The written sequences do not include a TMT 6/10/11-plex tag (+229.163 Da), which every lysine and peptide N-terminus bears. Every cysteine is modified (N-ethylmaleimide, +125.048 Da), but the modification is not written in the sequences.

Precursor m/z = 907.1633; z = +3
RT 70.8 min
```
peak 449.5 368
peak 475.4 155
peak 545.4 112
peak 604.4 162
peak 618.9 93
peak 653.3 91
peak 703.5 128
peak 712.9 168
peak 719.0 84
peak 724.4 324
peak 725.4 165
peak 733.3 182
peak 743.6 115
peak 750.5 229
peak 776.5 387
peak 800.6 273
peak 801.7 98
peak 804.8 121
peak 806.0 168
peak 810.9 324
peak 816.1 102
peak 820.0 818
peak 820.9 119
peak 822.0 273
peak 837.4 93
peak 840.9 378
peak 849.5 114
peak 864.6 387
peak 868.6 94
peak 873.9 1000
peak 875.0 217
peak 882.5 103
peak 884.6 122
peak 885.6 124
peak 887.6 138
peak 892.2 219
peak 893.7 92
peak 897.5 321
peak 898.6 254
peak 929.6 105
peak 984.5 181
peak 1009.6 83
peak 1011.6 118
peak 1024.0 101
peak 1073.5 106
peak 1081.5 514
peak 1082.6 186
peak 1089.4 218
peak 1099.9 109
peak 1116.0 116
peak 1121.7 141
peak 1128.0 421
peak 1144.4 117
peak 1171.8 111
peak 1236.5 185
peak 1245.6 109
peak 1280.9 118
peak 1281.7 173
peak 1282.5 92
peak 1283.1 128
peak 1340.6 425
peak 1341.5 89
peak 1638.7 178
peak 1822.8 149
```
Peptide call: EKFPEFCSSPSPPVEVK
Assignment confidence: 99%
Precursor error: +4.9 ppm
Explained intensity: 40%
Backbone bonds with an ion: 10 of 16
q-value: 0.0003
Protein match: Integrator complex subunit 3 (Ints3, Q7TPD0)
Position in protein: 490-506
Species: Mus musculus
Order not fixed by the main ion series: E1-E5, C7-S8, V16-K17
Ions assigned:
820.0 b9++
1081.5 y8
776.5 b8++
449.5 y6++
810.9 b9-H2O++
897.5 y6
800.6 y5
1089.4 b5
1082.6 y8 isotope
1236.5 b6
733.3 y11-H2O++ or b7++
984.5 y7
1638.7 b9
604.4 y3
475.4 y2
1822.8 b11
703.5 y4
545.4 b5++
816.1 y12++
801.7 y5 isotope
868.6 b10++
618.9 b6++

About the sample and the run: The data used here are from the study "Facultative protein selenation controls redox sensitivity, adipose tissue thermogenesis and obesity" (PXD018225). The sample is from Mus musculus. Protease for the digest: trypsin. Which instrument and fragmentation? LTQ Orbitrap Velos and CID. Expect fragment mass errors of up to 0.5 m/z.